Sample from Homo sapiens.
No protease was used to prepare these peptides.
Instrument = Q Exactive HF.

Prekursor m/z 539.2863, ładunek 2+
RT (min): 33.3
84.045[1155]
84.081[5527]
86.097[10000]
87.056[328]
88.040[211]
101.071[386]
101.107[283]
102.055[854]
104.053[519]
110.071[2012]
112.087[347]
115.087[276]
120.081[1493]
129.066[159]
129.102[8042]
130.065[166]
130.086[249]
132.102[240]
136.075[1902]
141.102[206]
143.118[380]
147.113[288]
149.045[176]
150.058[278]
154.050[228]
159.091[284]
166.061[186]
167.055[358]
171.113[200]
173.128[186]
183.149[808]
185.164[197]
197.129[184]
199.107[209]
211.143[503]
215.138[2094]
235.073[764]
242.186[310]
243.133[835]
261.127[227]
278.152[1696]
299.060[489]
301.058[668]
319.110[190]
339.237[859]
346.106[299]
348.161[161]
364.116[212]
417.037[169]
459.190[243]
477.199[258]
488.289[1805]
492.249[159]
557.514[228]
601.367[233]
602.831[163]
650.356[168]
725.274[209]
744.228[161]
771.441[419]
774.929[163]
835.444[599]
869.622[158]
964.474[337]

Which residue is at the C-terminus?
Methionine, i.e. M.

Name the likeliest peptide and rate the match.
LESM(ox)IPIKM
Confidence in the match: confident

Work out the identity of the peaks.
y1+ 150.06
y2+ 278.15
y4+ 488.29
y5+ 601.37
y7+ 835.44
y8+ 964.47
b2+ 243.13
b4+ 477.20
y2-NH3+ 261.13
y7-CH4SO+ 771.44
b4-H2O+ 459.19
a2+ 215.14
internal-PIK 339.24
internal-ESM(ox)-H2O 346.11
internal-ESM(ox) 364.12
Imm-E-H2O 84.05
Imm-K-NH3 84.08
Imm-L/I 86.10
Imm-K 101.11
Imm-E 102.06
Imm-M 104.05

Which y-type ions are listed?
y1, y2, y4, y5, y7 and y8.

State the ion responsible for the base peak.
At m/z 86.097 the ion is Imm-L/I, which denotes the immonium ion of leucine or isoleucine.

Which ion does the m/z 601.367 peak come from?
At m/z 601.367 the ion is y5+, which denotes the last 5 residues (IPIKM), charge 1+.

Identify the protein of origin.
Protein YIPF3 (YIPF3, Q9GZM5), residues 134 to 142.